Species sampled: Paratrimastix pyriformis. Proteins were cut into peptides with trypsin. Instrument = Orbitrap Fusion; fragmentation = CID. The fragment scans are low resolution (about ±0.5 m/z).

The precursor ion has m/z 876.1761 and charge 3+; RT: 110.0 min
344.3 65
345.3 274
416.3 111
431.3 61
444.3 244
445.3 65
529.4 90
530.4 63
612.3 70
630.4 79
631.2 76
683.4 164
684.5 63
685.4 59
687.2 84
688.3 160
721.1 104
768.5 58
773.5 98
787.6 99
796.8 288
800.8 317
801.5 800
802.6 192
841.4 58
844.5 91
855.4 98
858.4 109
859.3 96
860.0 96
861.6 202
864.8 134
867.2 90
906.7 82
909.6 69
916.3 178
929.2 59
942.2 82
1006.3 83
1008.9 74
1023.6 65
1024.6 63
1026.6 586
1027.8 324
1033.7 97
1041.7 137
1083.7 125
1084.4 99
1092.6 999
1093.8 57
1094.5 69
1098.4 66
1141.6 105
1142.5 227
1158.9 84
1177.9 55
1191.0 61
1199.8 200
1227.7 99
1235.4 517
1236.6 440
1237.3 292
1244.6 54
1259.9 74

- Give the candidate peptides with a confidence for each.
  [+229.1629]-DVPAAIINYGK[+229.1629]PNAQALGTVR
Chance of being right: 99%
Alternatives: none found

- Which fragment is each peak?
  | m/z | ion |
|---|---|
| 345.3 | b(1) |
| 416.3 | a(2) |
| 444.3 | b(2) |
| 445.3 | b(2) iso1 |
| 612.3 | b(4) |
| 683.4 | b(5) |
| 684.5 | b(5) iso1 |
| 721.1 | y(12) 2+ |
| 768.5 | a(6) |
| 800.8 | b(11) 2+ |
| 906.7 | b(13) 2+ |
| 909.6 | b(7) |
| 916.3 | y(15) 2+ |
| 942.2 | b(14) 2+ |
| 1006.3 | b(15) 2+ |
| 1023.6 | b(8) |
| 1026.6 | y(10) |
| 1027.8 | y(10) iso1 |
| 1041.7 | b(16) 2+ |
| 1092.6 | y(19) 2+ |
| 1098.4 | b(17) 2+ |
| 1141.6 | y(20) 2+ |

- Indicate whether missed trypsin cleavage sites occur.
  No missed sites.